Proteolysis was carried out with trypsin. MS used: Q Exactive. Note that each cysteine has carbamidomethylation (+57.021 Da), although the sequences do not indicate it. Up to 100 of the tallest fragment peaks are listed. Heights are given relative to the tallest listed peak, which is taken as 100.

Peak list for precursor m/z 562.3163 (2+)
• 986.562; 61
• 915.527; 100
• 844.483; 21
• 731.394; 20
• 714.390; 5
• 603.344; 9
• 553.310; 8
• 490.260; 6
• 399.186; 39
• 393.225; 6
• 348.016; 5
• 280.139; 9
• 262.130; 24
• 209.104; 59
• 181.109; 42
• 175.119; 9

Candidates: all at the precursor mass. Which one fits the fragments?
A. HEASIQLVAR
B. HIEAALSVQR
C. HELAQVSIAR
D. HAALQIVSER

D fits best. The number of matched b and y ions is 2 for A, 2 for B, 2 for C and 10 for D.

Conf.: very strong
Fragment assignments: 915.53: y8; 986.56: y9; 209.10: b2; 181.11: a2; 262.13: b3-H2O; 844.48: y7; 731.39: y6; 175.12: y1; 603.34: y5; 280.14: b3; 553.31: parent-H2O²⁺; 490.26: y4; 393.23: b4; 714.39: y6-NH3